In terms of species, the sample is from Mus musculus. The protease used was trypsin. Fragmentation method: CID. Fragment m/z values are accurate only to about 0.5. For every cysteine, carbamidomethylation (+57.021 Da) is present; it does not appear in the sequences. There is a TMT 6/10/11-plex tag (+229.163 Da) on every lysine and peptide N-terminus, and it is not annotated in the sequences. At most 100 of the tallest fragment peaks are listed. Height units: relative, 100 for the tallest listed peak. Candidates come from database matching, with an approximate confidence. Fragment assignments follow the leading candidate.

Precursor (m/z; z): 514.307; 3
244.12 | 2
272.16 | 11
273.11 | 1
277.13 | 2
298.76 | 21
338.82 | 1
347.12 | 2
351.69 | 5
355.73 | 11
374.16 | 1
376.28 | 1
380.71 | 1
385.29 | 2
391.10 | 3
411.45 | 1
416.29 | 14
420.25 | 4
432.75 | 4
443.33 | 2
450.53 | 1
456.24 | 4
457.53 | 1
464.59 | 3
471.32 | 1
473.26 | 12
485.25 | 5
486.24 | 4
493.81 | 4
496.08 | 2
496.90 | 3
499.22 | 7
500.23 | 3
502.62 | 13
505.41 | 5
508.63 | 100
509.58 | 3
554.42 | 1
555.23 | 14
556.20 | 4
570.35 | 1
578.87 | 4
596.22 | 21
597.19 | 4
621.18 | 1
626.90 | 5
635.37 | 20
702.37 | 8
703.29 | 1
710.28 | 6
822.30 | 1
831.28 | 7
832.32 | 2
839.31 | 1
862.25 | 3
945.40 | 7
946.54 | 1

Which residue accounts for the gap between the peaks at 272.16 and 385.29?
The spacing comes out at 113.13. That corresponds to leucine or isoleucine (L/I), residue mass 113.08.

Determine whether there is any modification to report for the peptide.
The answer is no.

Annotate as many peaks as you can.
508.63 → precursor-H2O^3
596.22 → y5
298.76 → y5^2
635.37 → b9^2
555.23 → b3
416.29 → b5^2
473.26 → b6^2
355.73 → y6^2
272.16 → y2
702.37 → b4
499.22 → y4
945.40 → b6
831.28 → b5
710.28 → y6
493.81 → y8^2
420.25 → y7^2
597.19 → y5 M+1
556.20 → b3 M+1
456.24 → b2
578.87 → b8^2
500.23 → y4 M+1
385.29 → y3
832.32 → b5 M+1
703.29 → b4 M+1
946.54 → b6 M+1
839.31 → y7

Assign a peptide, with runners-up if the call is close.
LIVFENPNIPR
P(correct): 99%

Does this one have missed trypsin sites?
Zero missed sites.

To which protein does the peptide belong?
Immunoglobulin superfamily member 21 (Igsf21, Q7TNR6), residues 428 to 438.

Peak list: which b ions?
b2, b3, b4, b5, b6, b8 and b9.

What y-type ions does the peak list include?
y2, y3, y4, y5, y6, y7 and y8.